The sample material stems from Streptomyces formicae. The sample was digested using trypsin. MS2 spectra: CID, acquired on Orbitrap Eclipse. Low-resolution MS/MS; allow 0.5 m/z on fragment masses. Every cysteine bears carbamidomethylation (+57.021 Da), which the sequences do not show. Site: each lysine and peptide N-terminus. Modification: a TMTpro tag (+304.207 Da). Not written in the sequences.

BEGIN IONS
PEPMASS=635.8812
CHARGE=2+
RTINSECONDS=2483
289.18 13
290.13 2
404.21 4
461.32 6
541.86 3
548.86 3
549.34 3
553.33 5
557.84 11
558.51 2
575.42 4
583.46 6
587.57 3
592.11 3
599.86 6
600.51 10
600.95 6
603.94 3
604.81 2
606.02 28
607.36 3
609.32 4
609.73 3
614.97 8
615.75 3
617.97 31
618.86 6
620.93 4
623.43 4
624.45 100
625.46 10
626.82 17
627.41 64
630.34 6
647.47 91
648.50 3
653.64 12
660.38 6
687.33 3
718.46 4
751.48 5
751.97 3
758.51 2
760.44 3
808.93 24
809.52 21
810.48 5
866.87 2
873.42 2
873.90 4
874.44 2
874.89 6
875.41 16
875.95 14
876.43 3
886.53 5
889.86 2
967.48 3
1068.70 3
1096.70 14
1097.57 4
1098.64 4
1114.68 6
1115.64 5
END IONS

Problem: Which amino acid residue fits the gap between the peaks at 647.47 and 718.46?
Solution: The two peaks differ by 70.99; this matches alanine (A), residue mass 71.04.

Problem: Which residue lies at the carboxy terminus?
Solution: Arginine (R)

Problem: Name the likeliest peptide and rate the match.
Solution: RADAPAPLR
Match confidence: good, 95%
Alternative assignments: nothing close

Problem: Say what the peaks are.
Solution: b1 = 461.32, y5 = 553.33, y6-NH3 = 607.36, y6 = 624.45, y6 iso1 = 625.46, prec-H2O++ = 626.82, b3-NH3 = 630.34, b3 = 647.47, b3 iso1 = 648.50, b4 = 718.46, b6 = 886.53, b8 = 1096.70, b8 iso1 = 1097.57

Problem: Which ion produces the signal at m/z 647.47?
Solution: Ion b3 is the peak at m/z 647.47: the first 3 residues (RAD), charge 1+.

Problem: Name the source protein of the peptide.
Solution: O-methyltransferase (KY5_6675, A0A291QJR9), residues 87 to 95.